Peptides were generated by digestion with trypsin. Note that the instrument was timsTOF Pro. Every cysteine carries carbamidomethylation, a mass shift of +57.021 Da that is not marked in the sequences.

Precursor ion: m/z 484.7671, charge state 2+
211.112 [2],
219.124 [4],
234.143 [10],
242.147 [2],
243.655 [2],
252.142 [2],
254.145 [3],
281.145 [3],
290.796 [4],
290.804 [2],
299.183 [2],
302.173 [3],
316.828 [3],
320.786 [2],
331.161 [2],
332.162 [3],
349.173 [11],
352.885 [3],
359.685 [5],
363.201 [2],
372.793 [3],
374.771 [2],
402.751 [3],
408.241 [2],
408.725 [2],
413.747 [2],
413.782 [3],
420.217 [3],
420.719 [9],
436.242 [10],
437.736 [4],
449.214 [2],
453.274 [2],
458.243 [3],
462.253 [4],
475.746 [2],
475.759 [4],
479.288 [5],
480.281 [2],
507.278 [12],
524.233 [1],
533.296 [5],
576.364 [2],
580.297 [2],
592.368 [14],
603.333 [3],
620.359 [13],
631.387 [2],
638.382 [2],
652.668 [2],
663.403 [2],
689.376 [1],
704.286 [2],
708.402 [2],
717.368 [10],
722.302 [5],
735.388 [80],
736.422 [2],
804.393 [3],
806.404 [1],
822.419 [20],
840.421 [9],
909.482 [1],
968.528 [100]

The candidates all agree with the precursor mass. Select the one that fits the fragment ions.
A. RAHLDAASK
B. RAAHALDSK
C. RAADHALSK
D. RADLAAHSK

Choice B, RAAHALDSK. Matched fragment ions of the b and y series: 3 for A, 11 for B, 4 for C and 3 for D.

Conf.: 99%
Peaks accounted for: 234.14 is y(2)+ | 254.15 is b(5)++ | 299.18 is b(3)+ | 302.17 is b(6)-NH3++ | 331.16 is y(3)-H2O+ | 349.17 is y(3)+ | 359.69 is b(7)-NH3++ | 436.24 is b(4)+ | 462.25 is y(4)+ | 475.76 is p-H2O++ | 507.28 is b(5)+ | 533.30 is y(5)+ | 592.37 is a(6)+ | 603.33 is b(6)-NH3+ | 620.36 is b(6)+ | 717.37 is b(7)-H2O+ | 735.39 is b(7)+ | 822.42 is b(8)+ | 968.53 is p+